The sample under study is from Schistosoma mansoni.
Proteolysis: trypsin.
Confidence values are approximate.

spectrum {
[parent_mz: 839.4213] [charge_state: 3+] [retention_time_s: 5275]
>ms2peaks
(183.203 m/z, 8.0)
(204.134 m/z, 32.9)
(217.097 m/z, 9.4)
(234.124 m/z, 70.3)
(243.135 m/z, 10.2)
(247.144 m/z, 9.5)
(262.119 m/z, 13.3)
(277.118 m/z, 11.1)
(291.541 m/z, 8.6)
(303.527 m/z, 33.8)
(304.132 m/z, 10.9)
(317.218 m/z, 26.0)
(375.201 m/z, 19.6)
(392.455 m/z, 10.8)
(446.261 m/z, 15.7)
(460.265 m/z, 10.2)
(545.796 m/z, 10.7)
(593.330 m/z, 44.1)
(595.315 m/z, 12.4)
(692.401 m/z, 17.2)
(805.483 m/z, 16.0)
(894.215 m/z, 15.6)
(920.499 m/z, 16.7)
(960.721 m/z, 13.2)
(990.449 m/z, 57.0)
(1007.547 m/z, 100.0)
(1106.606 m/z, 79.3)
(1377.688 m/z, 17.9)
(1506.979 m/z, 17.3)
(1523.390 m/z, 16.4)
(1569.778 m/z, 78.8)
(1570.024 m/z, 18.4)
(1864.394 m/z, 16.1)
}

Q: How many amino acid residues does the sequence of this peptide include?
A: Its length is 22 residues.

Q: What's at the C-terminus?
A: K, that is, lysine.

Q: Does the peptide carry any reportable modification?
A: None to report.

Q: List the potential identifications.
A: NFLEKDNEFSSVVSDLVFELGK
Confidence: 99%

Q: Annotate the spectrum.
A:
y2+ 204.134
y3+ 317.218
y4+ 446.261
y5+ 593.330
y6+ 692.401
y7+ 805.483
y8+ 920.499
y9+ 1007.547
y10+ 1106.606
b2+ 262.119
b3+ 375.201
b8+ 990.449
a2+ 234.124
internal LE 243.135
internal VF 247.144
internal EF 277.118

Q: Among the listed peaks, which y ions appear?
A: y2, y3, y4, y5, y6, y7, y8, y9 and y10.

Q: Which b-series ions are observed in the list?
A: b2, b3 and b8.

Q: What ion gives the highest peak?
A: m/z 1007.547 represents y9+, namely the last 9 residues (SDLVFELGK), charge 1+.